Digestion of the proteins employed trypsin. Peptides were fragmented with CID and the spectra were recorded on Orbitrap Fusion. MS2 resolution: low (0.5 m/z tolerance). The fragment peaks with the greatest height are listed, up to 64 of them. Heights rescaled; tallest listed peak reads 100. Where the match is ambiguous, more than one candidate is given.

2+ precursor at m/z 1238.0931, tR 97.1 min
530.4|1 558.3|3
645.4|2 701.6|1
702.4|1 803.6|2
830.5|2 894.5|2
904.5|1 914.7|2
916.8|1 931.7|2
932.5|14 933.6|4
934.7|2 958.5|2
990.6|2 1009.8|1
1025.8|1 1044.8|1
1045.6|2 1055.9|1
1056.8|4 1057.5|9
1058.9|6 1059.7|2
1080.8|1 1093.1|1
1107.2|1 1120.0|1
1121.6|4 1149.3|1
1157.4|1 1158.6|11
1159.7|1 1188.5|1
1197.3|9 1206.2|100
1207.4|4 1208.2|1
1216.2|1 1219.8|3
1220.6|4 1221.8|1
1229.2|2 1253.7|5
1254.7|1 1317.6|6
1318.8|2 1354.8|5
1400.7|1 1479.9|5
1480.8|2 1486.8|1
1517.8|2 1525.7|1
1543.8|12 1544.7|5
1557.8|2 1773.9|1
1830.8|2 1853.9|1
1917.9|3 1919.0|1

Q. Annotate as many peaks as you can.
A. 958.5 [y8]; 1121.6 [y9 +Y]; 1220.6 [y10 +V]; 1317.6 [y11 +P]; 1543.8 [y13 +PE]; 1917.9 [y17]; 1057.5 [y19 2+ +PV]; 558.3 [b3 +(tmtpro)-GPV]; 932.5 [b7]; 1158.6 [b9 +PE]; 1354.8 [b11 +PV]; 1517.8 [b12 +Y]; 933.6 [b7 isotope]; 1159.7 [b9 isotope]; 1221.8 [y10 isotope]; 1318.8 [y11 isotope]; 1544.7 [y13 isotope]; 1919.0 [y17 isotope]

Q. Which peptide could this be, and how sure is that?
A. {"(tmtpro)-GPVSGTEPEPVYSM(ox)EAADYR": "very strong"}

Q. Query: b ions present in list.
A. b3, b7, b9, b11 and b12.

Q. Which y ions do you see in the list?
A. y8, y9, y10, y11, y13, y17 and y19.

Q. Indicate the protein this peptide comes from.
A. Src substrate cortactin (CTTN, Q14247), residues 435 to 454.

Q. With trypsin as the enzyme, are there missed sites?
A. No site was missed.